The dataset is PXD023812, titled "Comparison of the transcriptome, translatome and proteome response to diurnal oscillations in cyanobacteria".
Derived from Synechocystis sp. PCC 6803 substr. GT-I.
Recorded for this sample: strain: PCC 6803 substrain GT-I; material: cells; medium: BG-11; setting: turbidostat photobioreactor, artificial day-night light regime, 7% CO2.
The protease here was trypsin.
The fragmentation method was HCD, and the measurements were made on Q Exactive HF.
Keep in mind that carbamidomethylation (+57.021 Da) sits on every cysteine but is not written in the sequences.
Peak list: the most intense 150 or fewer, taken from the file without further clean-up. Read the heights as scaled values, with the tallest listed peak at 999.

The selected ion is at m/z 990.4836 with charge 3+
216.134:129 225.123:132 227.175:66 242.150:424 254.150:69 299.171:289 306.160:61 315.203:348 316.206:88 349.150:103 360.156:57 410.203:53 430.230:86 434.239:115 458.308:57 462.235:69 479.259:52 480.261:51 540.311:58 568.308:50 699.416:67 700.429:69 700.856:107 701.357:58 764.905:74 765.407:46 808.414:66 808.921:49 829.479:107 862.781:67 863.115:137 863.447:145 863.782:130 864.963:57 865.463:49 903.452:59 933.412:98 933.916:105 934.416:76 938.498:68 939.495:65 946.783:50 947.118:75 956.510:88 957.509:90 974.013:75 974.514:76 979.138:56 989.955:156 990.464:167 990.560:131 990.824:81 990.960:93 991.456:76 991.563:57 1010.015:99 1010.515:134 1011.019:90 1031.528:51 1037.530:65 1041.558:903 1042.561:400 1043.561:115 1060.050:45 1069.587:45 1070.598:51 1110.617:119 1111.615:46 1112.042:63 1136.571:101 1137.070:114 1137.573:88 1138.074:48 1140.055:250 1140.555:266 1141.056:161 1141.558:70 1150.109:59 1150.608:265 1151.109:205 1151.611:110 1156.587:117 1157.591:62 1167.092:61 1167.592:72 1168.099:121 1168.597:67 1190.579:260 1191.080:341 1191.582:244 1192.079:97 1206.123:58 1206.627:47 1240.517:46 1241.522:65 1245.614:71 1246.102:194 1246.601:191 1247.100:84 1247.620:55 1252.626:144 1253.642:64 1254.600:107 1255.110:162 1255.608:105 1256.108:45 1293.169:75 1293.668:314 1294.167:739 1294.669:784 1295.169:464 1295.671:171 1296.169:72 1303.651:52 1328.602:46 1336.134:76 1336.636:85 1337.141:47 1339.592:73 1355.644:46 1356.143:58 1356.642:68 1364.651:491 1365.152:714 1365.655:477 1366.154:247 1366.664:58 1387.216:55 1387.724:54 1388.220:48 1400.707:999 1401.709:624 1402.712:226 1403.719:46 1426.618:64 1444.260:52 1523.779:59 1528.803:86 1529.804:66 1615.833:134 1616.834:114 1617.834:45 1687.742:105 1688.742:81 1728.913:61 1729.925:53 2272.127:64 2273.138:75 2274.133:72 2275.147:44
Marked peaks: 458.308 (y4), 700.429 (y6), 829.479 (y7), 1041.558 (y9), 1156.587 (y10), 1303.651 (y11), 1400.707 (y12), 700.856 (y12^2), 1528.803 (y13), 764.905 (y13^2), 1615.833 (y14), 808.414 (y14^2), 1728.913 (y15), 864.963 (y15^2), 938.498 (y16^2), 974.013 (y17^2), 1031.528 (y18^2), 1140.055 (y20^2), 1190.579 (y21^2), 1254.600 (y22^2), 1336.134 (y23^2), 1364.651 (y24^2), 242.150 (b2), 299.171 (b3), 462.235 (b4), 1241.522 (b11), 1246.102 (y22-NH3^2), 1355.644 (y24-H2O^2), 225.123 (b2-NH3), 434.239 (a4), 216.134 (SK internal), 349.150 (QGY internal), 360.156 (PFD internal), 701.357 (y12^2 iso1), 765.407 (y13^2 iso1), 808.921 (y14^2 iso1), 865.463 (y15^2 iso1), 974.514 (y17^2 iso1), 1042.561 (y9 iso1), 1043.561 (y9 iso2), 1140.555 (y20^2 iso1), 1141.056 (y20^2 iso2), 1141.558 (y20^2 iso3), 1157.591 (y10 iso1), 1191.080 (y21^2 iso1), 1191.582 (y21^2 iso2), 1192.079 (y21^2 iso3), 1246.601 (y22-NH3^2 iso1), 1247.100 (y22-NH3^2 iso2), 1255.110 (y22^2 iso1), 1255.608 (y22^2 iso2), 1256.108 (y22^2 iso3), 1336.636 (y23^2 iso1), 1337.141 (y23^2 iso2), 1356.143 (y24-H2O^2 iso1), 1356.642 (y24-H2O^2 iso2), 1365.152 (y24^2 iso1), 1365.655 (y24^2 iso2), 1366.154 (y24^2 iso3), 1401.709 (y12 iso1), 1402.712 (y12 iso2), 1403.719 (y12 iso3), 1529.804 (y13 iso1), 1616.834 (y14 iso1), 1617.834 (y14 iso2), 1729.925 (y15 iso1)
Proposed peptides: {"IQGYQTGCDAFLSKPFDPDELEAIVR": 0.99}
Theoretical neutral mass: 2968.4277 Da | Precursor error: +0.4 ppm | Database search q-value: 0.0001 | Source protein: Response regulator Rre1 (rre1, P72781) | Location: 95-120 | Organism: Synechocystis sp. | Order not fixed by the main ion series: I1-Q2, G7-C8, P18-D19, L21-E22, A23-R26
Likely co-fragmented peptide: LLETTVGNQLLSVPGVSQVTLYGGDERQEQVLVDPAK [z=4] - 227.175 (b2), 315.203 (y3), 430.230 (y4), 956.510 (b9), 1069.587 (b10)